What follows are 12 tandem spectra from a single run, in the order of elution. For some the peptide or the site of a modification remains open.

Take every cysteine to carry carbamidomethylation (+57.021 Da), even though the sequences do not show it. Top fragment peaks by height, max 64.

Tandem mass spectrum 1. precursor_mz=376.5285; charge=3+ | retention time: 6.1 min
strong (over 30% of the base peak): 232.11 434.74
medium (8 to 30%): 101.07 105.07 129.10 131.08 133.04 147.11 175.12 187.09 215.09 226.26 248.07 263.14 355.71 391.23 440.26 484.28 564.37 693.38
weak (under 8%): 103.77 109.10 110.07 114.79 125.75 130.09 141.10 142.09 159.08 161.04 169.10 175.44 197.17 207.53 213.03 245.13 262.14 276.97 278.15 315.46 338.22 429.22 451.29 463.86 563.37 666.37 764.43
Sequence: CVSAGGRPPAR (95%)
Peak labels: 131.08 -> int SA-CO, 133.04 -> a1, 141.10 -> int PA-CO, 159.08 -> int SA, 169.10 -> int PA, 175.12 -> y1, 232.11 -> a2, 355.71 -> y7^2, 391.23 -> y8^2, 434.74 -> y9^2, 440.26 -> y4, 484.28 -> y10^2, 693.38 -> y7-NH3

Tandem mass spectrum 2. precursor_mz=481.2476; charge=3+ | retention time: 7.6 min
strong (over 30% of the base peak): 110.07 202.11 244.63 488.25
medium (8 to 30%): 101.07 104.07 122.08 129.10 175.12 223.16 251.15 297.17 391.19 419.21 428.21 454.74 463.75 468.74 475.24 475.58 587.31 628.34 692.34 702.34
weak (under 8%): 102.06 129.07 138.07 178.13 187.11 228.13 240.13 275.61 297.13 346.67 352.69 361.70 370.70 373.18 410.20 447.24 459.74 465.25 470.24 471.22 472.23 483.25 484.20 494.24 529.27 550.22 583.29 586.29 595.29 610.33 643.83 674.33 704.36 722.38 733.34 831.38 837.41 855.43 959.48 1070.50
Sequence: NLGHYRNVPDTR (65%)
Peak labels: 110.07 -> immonium H, 175.12 -> y1, 228.13 -> b2, 244.63 -> y4^2, 391.19 -> y3, 419.21 -> b7-H2O^2, 428.21 -> b7^2, 468.74 -> b8-H2O^2, 470.24 -> y4-H2O, 471.22 -> y4-NH3, 475.24 -> prec-H2O^3, 475.58 -> prec-NH3^3, 488.25 -> y4, 587.31 -> y5, 837.41 -> b7-H2O

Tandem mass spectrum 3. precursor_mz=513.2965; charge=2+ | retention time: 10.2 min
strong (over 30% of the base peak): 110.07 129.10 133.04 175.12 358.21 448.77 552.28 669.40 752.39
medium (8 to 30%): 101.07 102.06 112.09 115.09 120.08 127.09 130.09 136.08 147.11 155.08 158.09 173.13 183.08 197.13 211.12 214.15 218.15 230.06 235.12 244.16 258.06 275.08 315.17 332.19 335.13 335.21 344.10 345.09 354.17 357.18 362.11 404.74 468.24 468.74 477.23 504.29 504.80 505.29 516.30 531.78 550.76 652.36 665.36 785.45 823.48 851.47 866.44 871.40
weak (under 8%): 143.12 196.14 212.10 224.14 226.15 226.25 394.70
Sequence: EARPGALGVR (45%)
Peak labels: 102.06 -> a1, 112.09 -> immonium R-NH3, 158.09 -> y1-NH3, 175.12 -> y1, 183.08 -> b2-H2O, 335.21 -> y7^2, 357.18 -> b3, 404.74 -> y8-NH3^2, 448.77 -> y9^2, 504.29 -> prec-H2O^2, 504.80 -> prec-H2O^2 M+1, 652.36 -> y7-NH3, 669.40 -> y7, 752.39 -> b8, 823.48 -> a9, 851.47 -> b9
Probable second peptide in the scan: CNSIGYNAK (2+), giving 147.11 -> y1, 218.15 -> y2, 275.08 -> b2, 332.19 -> y3, 362.11 -> b3, 552.28 -> y5, 665.36 -> y6, 866.44 -> y8

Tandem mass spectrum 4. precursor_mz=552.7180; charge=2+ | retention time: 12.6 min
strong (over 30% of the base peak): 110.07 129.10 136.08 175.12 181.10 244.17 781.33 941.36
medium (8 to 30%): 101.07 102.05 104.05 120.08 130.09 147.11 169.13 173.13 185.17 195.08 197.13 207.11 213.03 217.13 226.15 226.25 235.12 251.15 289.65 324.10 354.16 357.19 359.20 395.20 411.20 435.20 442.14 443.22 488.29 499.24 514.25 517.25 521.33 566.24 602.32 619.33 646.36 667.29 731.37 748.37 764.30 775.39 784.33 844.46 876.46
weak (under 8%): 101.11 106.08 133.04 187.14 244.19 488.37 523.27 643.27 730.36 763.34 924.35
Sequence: YCNTMMER (95%)
Peak labels: 102.05 -> immonium E, 104.05 -> immonium M, 133.04 -> immonium C(cam), 136.08 -> immonium Y, 175.12 -> y1, 324.10 -> b2, 435.20 -> y3, 566.24 -> y4, 667.29 -> y5, 764.30 -> y6-NH3, 781.33 -> y6, 924.35 -> y7-NH3, 941.36 -> y7

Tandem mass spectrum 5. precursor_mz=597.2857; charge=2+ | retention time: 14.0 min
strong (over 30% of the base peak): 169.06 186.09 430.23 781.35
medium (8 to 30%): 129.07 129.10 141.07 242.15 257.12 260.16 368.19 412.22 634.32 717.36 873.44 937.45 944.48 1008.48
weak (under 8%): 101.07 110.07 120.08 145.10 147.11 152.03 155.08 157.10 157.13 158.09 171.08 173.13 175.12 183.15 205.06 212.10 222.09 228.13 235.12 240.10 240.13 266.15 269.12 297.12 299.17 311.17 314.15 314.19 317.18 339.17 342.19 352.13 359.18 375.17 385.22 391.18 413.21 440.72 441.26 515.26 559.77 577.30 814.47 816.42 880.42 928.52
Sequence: none found

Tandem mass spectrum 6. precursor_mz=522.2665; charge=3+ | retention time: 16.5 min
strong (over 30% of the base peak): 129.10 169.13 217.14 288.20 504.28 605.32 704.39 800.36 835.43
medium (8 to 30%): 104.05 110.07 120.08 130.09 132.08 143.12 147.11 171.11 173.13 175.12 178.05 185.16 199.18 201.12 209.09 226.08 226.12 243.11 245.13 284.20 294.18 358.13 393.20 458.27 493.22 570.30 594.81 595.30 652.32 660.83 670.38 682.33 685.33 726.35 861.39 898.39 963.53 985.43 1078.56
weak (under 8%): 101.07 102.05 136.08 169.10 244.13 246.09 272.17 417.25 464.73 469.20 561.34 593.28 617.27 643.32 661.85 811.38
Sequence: LMNQDKMVTSELR (99%)
Peak labels: 101.07 -> immonium Q, 102.05 -> immonium E, 104.05 -> immonium M, 173.13 -> int VT-CO, 175.12 -> y1, 201.12 -> int VT, 217.14 -> a2, 243.11 -> int NQ, 244.13 -> y4-NH3^2, 245.13 -> b2, 246.09 -> int MN, 288.20 -> y2, 358.13 -> int NQD, 504.28 -> y4, 594.81 -> y10-H2O^2, 595.30 -> y10-NH3^2, 605.32 -> y5, 652.32 -> y11-NH3^2, 660.83 -> y11^2, 704.39 -> y6, 726.35 -> y12^2, 835.43 -> y7, 861.39 -> b7, 963.53 -> y8, 1078.56 -> y9

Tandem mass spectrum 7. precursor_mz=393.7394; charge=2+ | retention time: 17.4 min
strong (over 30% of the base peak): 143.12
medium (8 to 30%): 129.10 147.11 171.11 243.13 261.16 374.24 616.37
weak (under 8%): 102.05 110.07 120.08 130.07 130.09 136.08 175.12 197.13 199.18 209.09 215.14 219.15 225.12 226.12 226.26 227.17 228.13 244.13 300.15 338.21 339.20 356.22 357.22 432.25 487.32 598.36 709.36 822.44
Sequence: GIEILNK (85%)
Peak labels: 102.05 -> immonium E, 129.10 -> y1-H2O, 130.09 -> y1-NH3, 143.12 -> a2, 147.11 -> y1, 171.11 -> b2, 199.18 -> int IL-CO, 215.14 -> int IE-CO, 225.12 -> int IE-H2O, 227.17 -> int IL, 228.13 -> int LN, 243.13 -> int IE, 244.13 -> y2-NH3, 261.16 -> y2, 300.15 -> b3, 356.22 -> y6-H2O^2, 357.22 -> y3-NH3, 374.24 -> y3, 487.32 -> y4, 598.36 -> y5-H2O, 616.37 -> y5

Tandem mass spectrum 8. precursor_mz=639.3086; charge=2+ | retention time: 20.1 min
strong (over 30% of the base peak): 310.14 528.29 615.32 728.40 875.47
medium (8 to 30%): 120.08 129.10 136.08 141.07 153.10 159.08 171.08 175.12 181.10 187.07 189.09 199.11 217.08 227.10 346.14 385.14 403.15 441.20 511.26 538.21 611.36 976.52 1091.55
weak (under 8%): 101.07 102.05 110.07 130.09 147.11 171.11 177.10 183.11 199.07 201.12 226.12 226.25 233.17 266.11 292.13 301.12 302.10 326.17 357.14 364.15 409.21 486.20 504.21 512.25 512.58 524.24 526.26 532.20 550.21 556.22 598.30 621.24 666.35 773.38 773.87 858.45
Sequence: ESADFLHRM(+15.99)R (60%)
Peak labels: 102.05 -> a1, 110.07 -> immonium H, 120.08 -> immonium F, 141.07 -> int SA-H2O, 159.08 -> int SA, 175.12 -> y1, 187.07 -> int AD, 189.09 -> a2, 199.07 -> b2-H2O, 217.08 -> b2, 385.14 -> b4-H2O, 403.15 -> b4, 441.20 -> int HRM(+15.99), 532.20 -> b5-H2O, 550.21 -> b5, 598.30 -> y4-NH3, 615.32 -> y4, 728.40 -> y5, 858.45 -> y6-NH3, 875.47 -> y6

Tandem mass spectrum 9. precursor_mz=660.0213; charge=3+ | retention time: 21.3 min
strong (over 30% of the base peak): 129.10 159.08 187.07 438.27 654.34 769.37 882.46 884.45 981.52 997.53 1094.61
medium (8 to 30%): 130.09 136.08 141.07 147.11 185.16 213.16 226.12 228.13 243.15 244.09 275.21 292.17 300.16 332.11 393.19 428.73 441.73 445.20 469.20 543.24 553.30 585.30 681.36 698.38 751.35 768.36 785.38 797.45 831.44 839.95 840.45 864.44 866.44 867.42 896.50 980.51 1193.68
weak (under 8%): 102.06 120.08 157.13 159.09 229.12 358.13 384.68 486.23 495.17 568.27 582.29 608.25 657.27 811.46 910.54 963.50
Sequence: no confident match

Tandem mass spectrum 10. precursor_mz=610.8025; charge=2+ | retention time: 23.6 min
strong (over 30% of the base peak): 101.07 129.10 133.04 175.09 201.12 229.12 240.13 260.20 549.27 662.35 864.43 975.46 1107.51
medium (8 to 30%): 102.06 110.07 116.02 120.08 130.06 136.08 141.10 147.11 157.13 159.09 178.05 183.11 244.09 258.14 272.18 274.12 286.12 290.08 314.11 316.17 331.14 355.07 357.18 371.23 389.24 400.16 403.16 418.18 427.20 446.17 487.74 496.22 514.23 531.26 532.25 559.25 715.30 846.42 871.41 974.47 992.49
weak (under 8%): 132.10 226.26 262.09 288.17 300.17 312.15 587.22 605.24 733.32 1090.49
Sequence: LCGVELSSEAR (50%)
Peak labels: 102.06 -> immonium E, 133.04 -> immonium C(cam), 274.12 -> b2, 331.14 -> b3, 531.26 -> y5-H2O, 549.27 -> y5, 559.25 -> b5, 662.35 -> y6, 975.46 -> b9, 1090.49 -> y10-NH3, 1107.51 -> y10

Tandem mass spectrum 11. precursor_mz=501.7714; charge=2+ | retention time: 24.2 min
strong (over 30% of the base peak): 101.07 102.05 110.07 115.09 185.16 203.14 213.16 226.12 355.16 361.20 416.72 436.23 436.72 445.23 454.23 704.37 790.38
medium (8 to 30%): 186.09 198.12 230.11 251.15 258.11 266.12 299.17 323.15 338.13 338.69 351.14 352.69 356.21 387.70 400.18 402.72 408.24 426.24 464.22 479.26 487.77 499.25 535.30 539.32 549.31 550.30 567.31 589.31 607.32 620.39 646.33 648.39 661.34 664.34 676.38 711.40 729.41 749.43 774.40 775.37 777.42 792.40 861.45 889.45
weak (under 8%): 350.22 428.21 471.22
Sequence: none found

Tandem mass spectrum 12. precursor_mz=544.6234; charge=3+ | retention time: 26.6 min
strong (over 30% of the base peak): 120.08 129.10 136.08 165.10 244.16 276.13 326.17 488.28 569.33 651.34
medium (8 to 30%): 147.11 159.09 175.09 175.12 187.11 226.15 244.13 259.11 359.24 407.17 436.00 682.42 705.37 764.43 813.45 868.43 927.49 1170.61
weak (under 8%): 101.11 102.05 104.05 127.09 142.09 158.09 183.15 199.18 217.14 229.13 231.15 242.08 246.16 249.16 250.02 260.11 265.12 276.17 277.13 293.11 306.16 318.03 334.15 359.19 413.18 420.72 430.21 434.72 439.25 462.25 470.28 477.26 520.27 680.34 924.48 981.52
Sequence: unassigned
Several fragments fit a peptide of similar m/z: FQMIPLDPK (2+), giving 147.11 -> y1, 244.16 -> y2, 276.13 -> b2, 359.19 -> y3, 407.17 -> b3, 569.33 -> y5, 682.42 -> y6, 813.45 -> y7

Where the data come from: Cleaved with trypsin. Instrument | Orbitrap Exploris 480.